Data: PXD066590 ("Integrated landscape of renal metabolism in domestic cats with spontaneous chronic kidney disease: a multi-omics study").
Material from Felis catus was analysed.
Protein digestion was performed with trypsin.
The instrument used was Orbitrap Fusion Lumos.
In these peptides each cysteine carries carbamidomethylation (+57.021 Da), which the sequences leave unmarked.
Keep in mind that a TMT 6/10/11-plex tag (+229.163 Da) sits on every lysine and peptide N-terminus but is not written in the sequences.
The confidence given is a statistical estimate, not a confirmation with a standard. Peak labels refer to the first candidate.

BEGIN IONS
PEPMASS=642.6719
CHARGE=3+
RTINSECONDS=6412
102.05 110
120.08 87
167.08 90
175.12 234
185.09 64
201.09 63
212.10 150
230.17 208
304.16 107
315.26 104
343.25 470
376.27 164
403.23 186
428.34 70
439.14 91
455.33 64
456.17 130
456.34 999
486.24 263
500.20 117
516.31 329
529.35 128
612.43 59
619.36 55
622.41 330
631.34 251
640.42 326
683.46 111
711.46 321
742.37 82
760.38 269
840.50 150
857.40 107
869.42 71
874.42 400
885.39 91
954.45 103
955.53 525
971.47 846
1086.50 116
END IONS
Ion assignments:
- immonium E, 102.05
- internal PS-H2O, 167.08
- y1, 175.12
- internal PS, 185.09
- internal AE, 201.09
- internal PN, 212.10
- intact tag, 230.17
- y2, 304.16
- a1, 315.26
- b1, 343.25
- y3, 403.23
- a2, 428.34
- internal EDPN, 456.17
- b2, 456.34
- y8^2, 486.24
- internal PSAED, 500.20
- y4, 516.31
- a4, 612.43
- b4-H2O, 622.41
- y5, 631.34
- b4, 640.42
- a5, 683.46
- b5, 711.46
- y6-H2O, 742.37
- y6, 760.38
- b6, 840.50
- y7-NH3, 857.40
- y7, 874.42
- y8-NH3, 954.45
- b7, 955.53
- y8, 971.47
- y9, 1086.50
Call: IIPSAEDPNEDIVER
Assignment confidence: 99%
PTMs: only the fixed ones; Calculated mass: 1924.9945 Da; Intensity explained: 91%; Backbone bonds with an ion: 13 of 14; Protein match: Joining chain of multimeric IgA and IgM (AK6, A0ABI7X8W1); Location: 114-128; Organism: Felis catus; Neutral mass: 1924.994 Da